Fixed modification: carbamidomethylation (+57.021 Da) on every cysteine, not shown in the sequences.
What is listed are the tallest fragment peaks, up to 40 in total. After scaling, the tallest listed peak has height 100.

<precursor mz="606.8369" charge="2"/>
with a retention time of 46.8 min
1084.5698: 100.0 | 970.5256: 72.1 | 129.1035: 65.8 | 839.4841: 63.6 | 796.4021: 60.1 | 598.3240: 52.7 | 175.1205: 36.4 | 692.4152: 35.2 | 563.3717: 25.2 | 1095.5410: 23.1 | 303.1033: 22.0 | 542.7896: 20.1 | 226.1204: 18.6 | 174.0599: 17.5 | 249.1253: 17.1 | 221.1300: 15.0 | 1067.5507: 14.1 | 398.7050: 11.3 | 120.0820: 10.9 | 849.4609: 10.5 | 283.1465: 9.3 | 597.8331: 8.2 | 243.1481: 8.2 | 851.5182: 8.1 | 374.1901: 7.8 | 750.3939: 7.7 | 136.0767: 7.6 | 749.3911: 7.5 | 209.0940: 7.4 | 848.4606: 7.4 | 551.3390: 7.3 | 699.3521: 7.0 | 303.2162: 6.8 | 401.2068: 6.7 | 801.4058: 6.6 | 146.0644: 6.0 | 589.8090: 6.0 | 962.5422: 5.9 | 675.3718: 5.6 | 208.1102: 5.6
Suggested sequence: KNMFEFLKR (99%)
Modified residues: none
Molecular formula: C56H89N15O13S
Theoretical neutral mass: 1211.6485 Da
Matched intensity: 58%
Neutral mass: 1211.659 Da
Peak assignments:
120.0820  immonium F
175.1205  y1+
226.1204  b2-NH3+
243.1481  b2+
303.2162  y2+
374.1901  b3+
542.7896  y8++
563.3717  y4+
597.8331  p-H2O++
598.3240  p-NH3++
692.4152  y5+
839.4841  y6+
970.5256  y7+
1067.5507  y8-NH3+
1084.5698  y8+

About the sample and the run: Biological source: Homo sapiens. Protease: trypsin. Acquired with HCD fragmentation.